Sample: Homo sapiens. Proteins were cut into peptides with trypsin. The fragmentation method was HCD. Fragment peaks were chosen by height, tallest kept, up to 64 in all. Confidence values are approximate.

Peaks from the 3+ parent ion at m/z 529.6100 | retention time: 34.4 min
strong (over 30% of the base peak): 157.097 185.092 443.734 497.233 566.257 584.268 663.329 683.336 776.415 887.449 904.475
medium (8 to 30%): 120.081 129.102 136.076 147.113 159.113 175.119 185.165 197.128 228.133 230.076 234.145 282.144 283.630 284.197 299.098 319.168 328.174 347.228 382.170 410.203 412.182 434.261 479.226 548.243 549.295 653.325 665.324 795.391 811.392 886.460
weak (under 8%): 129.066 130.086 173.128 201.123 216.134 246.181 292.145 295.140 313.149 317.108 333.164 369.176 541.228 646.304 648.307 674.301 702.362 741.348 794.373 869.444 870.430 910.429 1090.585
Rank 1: SPPSQSVQLNDSLSK
Conf.: fairly confident
PTMs: none; Chemical formula: C66H111N19O26; Protein match: Kinesin-like protein KIF18A (KIF18A, Q8NI77); Residues: 684-698; Protein's organism: Homo sapiens; Neutral mass: 1585.808 Da; Order not fixed by the main ion series: S1-P2
Peak assignments: {"147.113": "y1", "234.145": "y2", "347.228": "y3", "434.261": "y4", "549.295": "y5", "663.329": "y6", "776.415": "y7", "904.475": "y8", "1090.585": "y10", "185.092": "b2", "282.144": "b3", "369.176": "b4", "497.233": "b5", "584.268": "b6", "683.336": "b7", "811.392": "b8", "129.102": "y1-H2O", "130.086": "y1-NH3", "216.134": "y2-H2O", "646.304": "y6-NH3", "886.460": "y8-H2O", "887.449": "y8-NH3", "443.734": "y8-H2O++", "479.226": "b5-H2O", "566.257": "b6-H2O", "665.324": "b7-H2O", "794.373": "b8-NH3", "157.097": "a2", "173.128": "int(SL-CO)", "201.123": "int(SL)", "228.133": "int(VQ)", "230.076": "int(ND)", "295.140": "int(PSQ-H2O)", "299.098": "int(NDS-H2O)", "313.149": "int(PSQ)", "317.108": "int(NDS)", "410.203": "int(PPSQ)"}